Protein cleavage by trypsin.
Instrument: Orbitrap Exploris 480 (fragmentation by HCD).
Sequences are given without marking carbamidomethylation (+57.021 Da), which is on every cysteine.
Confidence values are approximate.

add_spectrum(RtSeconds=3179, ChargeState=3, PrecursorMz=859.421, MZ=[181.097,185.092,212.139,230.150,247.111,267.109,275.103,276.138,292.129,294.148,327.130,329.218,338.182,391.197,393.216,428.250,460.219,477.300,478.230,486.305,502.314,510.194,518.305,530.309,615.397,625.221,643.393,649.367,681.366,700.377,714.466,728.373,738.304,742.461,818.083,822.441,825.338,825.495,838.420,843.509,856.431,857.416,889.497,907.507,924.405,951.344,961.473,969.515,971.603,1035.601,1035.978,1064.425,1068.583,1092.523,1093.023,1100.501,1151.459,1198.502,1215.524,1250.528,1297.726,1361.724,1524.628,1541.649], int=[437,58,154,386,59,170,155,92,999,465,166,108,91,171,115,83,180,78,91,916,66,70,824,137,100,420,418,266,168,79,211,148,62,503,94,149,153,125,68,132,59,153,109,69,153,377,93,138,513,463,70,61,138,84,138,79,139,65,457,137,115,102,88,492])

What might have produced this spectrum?
YQVSIHENEDPNDPRYILVM[Oxidation]K
Probability: 99%

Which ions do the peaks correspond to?
294.148 y2+ | 393.216 y3+ | 1035.601 y8+ | 518.305 y8++ | 1361.724 y11+ | 681.366 y11++ | 292.129 b2+ | 391.197 b3+ | 478.230 b4+ | 728.373 b6+ | 857.416 b7+ | 1100.501 b9+ | 1215.524 b10+ | 1541.649 b13+ | 1035.978 b17++ | 1092.523 b18++ | 230.150 y2-CH4SO+ | 276.138 y2-H2O+ | 329.218 y3-CH4SO+ | 971.603 y8-CH4SO+ | 486.305 y8-CH4SO++ | 1297.726 y11-CH4SO+ | 649.367 y11-CH4SO++ | 275.103 b2-NH3+ | 460.219 b4-H2O+ | 1198.502 b10-NH3+ | 1524.628 b13-NH3+ | 700.377 a6+ | 327.130 DPN internal | 338.182 SIH internal | 428.250 QVSI internal | 510.194 HENE internal | 530.309 PRYI internal | 643.393 PRYIL internal | 742.461 PRYILV internal | 1093.023 b18++ isotope

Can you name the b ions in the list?
b2, b3, b4, b6, b7, b9, b10, b13, b17 and b18.